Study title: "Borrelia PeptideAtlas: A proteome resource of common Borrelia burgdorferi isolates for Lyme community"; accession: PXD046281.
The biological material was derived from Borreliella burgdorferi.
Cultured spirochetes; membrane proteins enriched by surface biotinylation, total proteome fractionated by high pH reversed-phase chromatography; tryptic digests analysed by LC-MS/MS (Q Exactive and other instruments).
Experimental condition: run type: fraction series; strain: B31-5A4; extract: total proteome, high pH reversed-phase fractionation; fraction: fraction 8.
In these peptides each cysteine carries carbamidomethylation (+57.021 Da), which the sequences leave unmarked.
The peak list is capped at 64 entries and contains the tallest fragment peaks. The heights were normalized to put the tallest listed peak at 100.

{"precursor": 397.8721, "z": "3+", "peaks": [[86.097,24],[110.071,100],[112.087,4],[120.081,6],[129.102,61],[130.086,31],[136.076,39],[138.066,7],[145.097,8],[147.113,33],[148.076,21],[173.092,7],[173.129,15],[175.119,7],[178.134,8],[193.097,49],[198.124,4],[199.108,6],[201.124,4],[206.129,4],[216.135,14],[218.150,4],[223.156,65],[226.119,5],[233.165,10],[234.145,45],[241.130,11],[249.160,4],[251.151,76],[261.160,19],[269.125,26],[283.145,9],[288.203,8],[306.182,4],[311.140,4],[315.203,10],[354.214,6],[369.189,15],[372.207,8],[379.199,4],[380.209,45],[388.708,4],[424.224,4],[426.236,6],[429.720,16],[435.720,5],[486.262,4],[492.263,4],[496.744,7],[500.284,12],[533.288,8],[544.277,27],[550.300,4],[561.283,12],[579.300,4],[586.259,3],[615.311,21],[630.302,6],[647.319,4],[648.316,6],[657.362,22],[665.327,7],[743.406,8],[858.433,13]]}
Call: (+42.01)-NTVYKFYSK [99%]
Modified residues: acetylation on the N-terminus | Formula: C57H82N12O16 | Error: -2.3 ppm | Explained intensity: 26% | Bonds covered: 4 of 8
Fragment assignments:
120.081 immonium F
129.102 y1-H2O
130.086 y1-NH3
136.076 immonium Y
147.113 y1
199.108 y3^2
216.135 y2-H2O
234.145 y2
379.199 y3-H2O
544.277 y4